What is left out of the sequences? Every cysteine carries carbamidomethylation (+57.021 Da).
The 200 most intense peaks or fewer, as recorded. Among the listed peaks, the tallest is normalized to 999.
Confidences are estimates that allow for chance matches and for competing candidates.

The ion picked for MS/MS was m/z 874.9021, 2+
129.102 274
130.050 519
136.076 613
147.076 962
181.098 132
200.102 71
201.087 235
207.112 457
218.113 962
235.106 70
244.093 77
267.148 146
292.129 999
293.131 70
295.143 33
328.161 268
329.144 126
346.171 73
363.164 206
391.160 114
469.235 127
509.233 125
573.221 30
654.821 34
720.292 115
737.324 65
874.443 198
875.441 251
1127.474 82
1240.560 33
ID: FFNDGGVFDQIYQAQ
Conf.: 0.99
PTMs: none
Chemical formula: C81H109N19O25
Calculated mass: 1747.7842 Da
Error: +3.1 ppm
Matched intensity: 79%
Source protein: Sulfate ABC transporter (sbp-II, Q88CK9)
Residues: 328-342
Protein's organism: Pseudomonas putida
Order not shown by the fragments: N3-V7, F8-Q10
Peak labels: y1 (147.076), y2 (218.113), y3 (346.171), y4 (509.233), b2 (295.143), b7 (737.324), b10 (1127.474), b11 (1240.560), y1-NH3 (130.050), y2-H2O (200.102), y2-NH3 (201.087), y3-H2O (328.161), y3-NH3 (329.144), b7-NH3 (720.292), a2 (267.148), int(DQ) (244.093), int(YQ) (292.129), int(YQA) (363.164), int(FDQ) (391.160), immonium Y (136.076), int(YQ) 13C (293.131)

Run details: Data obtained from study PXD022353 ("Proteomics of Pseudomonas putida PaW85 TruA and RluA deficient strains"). The sample material stems from Pseudomonas putida KT2440. Sample conditions: strain: PaW85 (KT2440 isogenic); material: whole cells; genotype: rluA deletion; medium: M9 glucose + casamino acids; time: mid-log phase. Digestion was done with trypsin. Analysis was carried out on LTQ Orbitrap XL.